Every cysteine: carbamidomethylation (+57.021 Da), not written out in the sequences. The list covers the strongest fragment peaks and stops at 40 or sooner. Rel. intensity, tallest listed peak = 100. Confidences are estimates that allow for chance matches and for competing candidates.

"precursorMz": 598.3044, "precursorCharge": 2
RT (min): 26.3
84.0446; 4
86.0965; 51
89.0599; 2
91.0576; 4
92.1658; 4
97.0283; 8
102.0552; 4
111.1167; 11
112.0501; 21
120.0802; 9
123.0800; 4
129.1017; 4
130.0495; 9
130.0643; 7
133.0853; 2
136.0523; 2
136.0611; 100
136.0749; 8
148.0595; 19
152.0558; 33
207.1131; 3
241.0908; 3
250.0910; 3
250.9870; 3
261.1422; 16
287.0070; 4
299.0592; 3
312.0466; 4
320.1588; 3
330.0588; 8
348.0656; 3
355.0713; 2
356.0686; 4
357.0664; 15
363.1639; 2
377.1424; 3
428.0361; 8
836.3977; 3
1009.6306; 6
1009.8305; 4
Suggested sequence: AYQGPVGYVIE
Conf.: good, 90%
Calculated monoisotopic mass: 1194.5921 Da
Precursor mass error: +1.8 ppm
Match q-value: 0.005
Taxon: Caulobacter vibrioides
Order not shown by the fragments: A1-Q3, G4-Y8
Fragment annotation:
84.0446; 4 (imm. E-H2O)
86.0965; 51 (imm. L/I)
89.0599; 2 (?)
91.0576; 4 (?)
92.1658; 4 (?)
97.0283; 8 (?)
102.0552; 4 (imm. E)
111.1167; 11 (?)
112.0501; 21 (?)
120.0802; 9 (?)
123.0800; 4 (?)
129.1017; 4 (?)
130.0495; 9 (y1-H2O)
130.0643; 7 (?)
133.0853; 2 (?)
136.0523; 2 (?)
136.0611; 100 (?)
136.0749; 8 (imm. Y)
148.0595; 19 (y1)
152.0558; 33 (?)
207.1131; 3 (a2)
241.0908; 3 (?)
250.0910; 3 (?)
250.9870; 3 (?)
261.1422; 16 (y2)
287.0070; 4 (?)
299.0592; 3 (?)
312.0466; 4 (?)
320.1588; 3 (VGY internal)
330.0588; 8 (?)
348.0656; 3 (?)
355.0713; 2 (?)
356.0686; 4 (?)
357.0664; 15 (?)
363.1639; 2 (b3)
377.1424; 3 (?)
428.0361; 8 (?)
836.3977; 3 (b8)
1009.6306; 6 (?)
1009.8305; 4 (?)

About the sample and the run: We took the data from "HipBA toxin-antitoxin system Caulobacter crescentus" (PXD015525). Origin (species): Caulobacter vibrioides NA1000. The study examines three hipBA toxin-antitoxin modules in Caulobacter crescentus and their role in antibiotic persistence and phosphorylation of aminoacyl-tRNA synthetases. These runs are an initial phosphoproteome of unstressed wild-type NA1000 in exponential growth, analysed as strong cation exchange fractions enriched for phosphopeptides. Sample conditions: strain: NA1000; material: cells; genotype: wild type; time: exponential phase; medium: PYE; extract: SCX fraction, IMAC phosphopeptide enrichment. Cleavage enzyme: trypsin. Fragment spectra were generated by HCD and measured on Q Exactive.